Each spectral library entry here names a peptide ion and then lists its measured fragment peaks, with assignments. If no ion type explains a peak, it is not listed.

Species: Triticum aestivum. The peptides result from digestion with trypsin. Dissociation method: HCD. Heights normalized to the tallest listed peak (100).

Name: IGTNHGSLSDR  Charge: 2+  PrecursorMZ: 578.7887
BEGIN PEAKS
110.072=29% immonium H
112.087=6% immonium R-NH3
143.118=24% a2
158.093=5% y1-NH3
159.076=3% internal GT
171.113=22% b2
175.119=77% y1
216.099=3% internal TN
224.115=3% internal NH-CO
252.110=7% internal NH
254.151=3% b3-H2O
272.161=4% b3
273.121=4% y2-NH3
290.147=4% y2
360.153=4% y3-NH3
368.197=3% b4-H2O
377.180=11% y3
386.192=45% y7++
410.178=4% internal GTNH
434.701=12% y8-NH3++
443.215=13% y8++
482.727=12% b10-H2O++
484.733=8% y9-H2O++
485.226=7% y9-NH3++
490.261=8% y4
493.736=11% y9++
495.271=9% a5
513.243=10% y10-H2O++
513.738=22% y10-NH3++
522.248=52% y10++
523.263=8% b5
570.274=20% parent-NH3++
616.302=3% y6-H2O
617.296=3% y6-NH3
634.317=100% y6
667.318=3% b7
771.376=35% y7
868.391=5% y8-NH3
885.418=11% y8
982.457=4% b10
1026.470=3% y10-NH3
END PEAKS
Probability: 0.99

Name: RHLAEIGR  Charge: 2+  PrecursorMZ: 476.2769
BEGIN PEAKS
110.071=96% immonium H
112.088=24% immonium R-NH3
157.110=15% y1-H2O
158.092=20% y1-NH3
175.119=100% y1
229.121=12% y4-NH3++
232.142=15% y2
345.225=14% y3
467.767=46% parent-NH3++
545.302=14% y5
607.333=19% b5
777.443=15% b7
795.448=36% y7
END PEAKS
Probability: 0.95

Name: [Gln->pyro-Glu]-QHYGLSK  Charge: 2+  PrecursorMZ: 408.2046
BEGIN PEAKS
110.072=42% immonium H
129.102=58% y1-H2O
130.087=33% y1-NH3
136.076=16% immonium Y
143.119=4% internal GL-CO
147.113=40% y1
171.113=6% internal GL
183.114=30% internal LS-H2O
201.125=14% internal LS
216.136=13% y2-H2O
221.104=64% a2
234.145=39% y2
249.099=100% b2
334.174=6% internal YGL
384.167=5% a3
386.240=5% y4-H2O
404.251=22% y4
412.162=20% b3
469.184=46% b4
549.310=6% y5-H2O
567.313=22% y5
END PEAKS
Probability: 0.98

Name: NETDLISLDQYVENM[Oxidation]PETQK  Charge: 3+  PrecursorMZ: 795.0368
BEGIN PEAKS
129.103=66% y1-H2O
130.087=19% y1-NH3
136.076=100% immonium Y
147.114=32% y1
216.098=24% a2
226.083=19% b2-H2O
244.094=43% b2
258.146=9% y2-NH3
316.154=8% internal SLD
376.223=14% y3
444.214=8% internal SLDQ
460.169=18% b4
545.259=8% a5
573.252=34% b5
602.317=61% y5
669.317=9% b6-NH3
686.338=44% b6
755.366=15% b7-H2O
773.368=10% b7
799.401=9% y7-CH4SO
863.403=10% y7
928.442=18% y8-CH4SO
992.429=31% y8
1091.507=17% y9
END PEAKS
Probability: 0.99

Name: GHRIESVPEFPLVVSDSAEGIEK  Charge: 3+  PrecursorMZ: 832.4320
BEGIN PEAKS
110.071=16% immonium H
120.081=100% immonium F
129.102=49% y1-H2O
130.087=11% y1-NH3
147.113=18% y1
183.150=47% internal PL-CO
185.165=8% internal LV-CO
187.108=6% internal SV
199.108=12% internal PE-CO
211.145=65% internal PL
213.160=9% internal LV
227.103=51% internal PE
258.146=11% y2-H2O
276.155=16% y2
310.213=26% internal PLV
351.189=7% b3
358.213=7% internal FPL
374.171=33% internal PEF
390.217=10% b7++
409.280=8% internal PLVV
438.739=13% b8++
446.264=24% y4
503.258=31% b9++
575.303=16% y5
576.288=7% b5-NH3
576.795=34% b10++
584.307=9% internal PEFPL
593.313=9% b5
625.321=42% b11++
646.346=6% y6
662.336=9% b6-H2O
672.355=10% y13++
680.352=9% b6
733.378=29% y7
751.418=38% a7
779.419=87% b7
848.395=24% y8
935.433=73% y9
1005.516=85% b9
1034.500=86% y10
1133.568=46% y11
1152.578=81% b10
1246.653=13% y12
1247.648=13% y12 isotope
1343.712=30% y13
1344.692=19% b12-H2O
1362.709=9% b12
END PEAKS
Probability: 0.99

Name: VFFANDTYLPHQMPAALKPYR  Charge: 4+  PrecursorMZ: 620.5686
BEGIN PEAKS
110.072=10% immonium H
120.081=100% immonium F
136.076=10% immonium Y
141.103=3% internal PA-CO
157.134=2% internal AL-CO
158.093=2% y1-NH3
169.098=4% internal PA
175.120=7% y1
185.129=2% internal AL
186.088=3% internal AN
191.118=13% internal FA-CO
207.126=3% internal PH-CO
219.114=7% internal FA
219.150=34% a2
230.078=4% internal ND
235.120=13% internal PH
237.124=2% internal TY-CO
240.135=2% internal PAA
247.145=15% b2
265.119=2% internal TY
266.125=3% internal HQ
267.150=8% internal FF-CO
295.145=4% internal FF
301.116=2% internal AND
313.116=2% internal NDT-H2O
331.127=2% internal NDT
353.220=2% internal PAAL
362.135=3% internal DTY-H2O
363.178=6% internal PHQ
380.146=2% internal DTY
394.217=2% b3
435.237=10% y3
437.906=2% y11+++
448.186=2% internal FAND
458.275=4% y8++
470.259=3% y12+++
563.335=5% y4
579.311=2% y10-NH3++
656.355=8% y11++
696.372=3% y12-NH3++
704.881=24% y12++
747.454=3% y6
818.493=2% y7
842.958=3% y14++
893.478=3% y15++
893.980=4% y15++ isotope
915.544=24% y8
950.990=2% y16++
999.508=2% y17-NH3++
1008.026=2% y17++
1043.537=3% y18++
1046.585=11% y9
1157.626=1% y10-NH3
1174.643=9% y10
1311.704=2% y11
1408.759=11% y12
END PEAKS
Probability: 0.99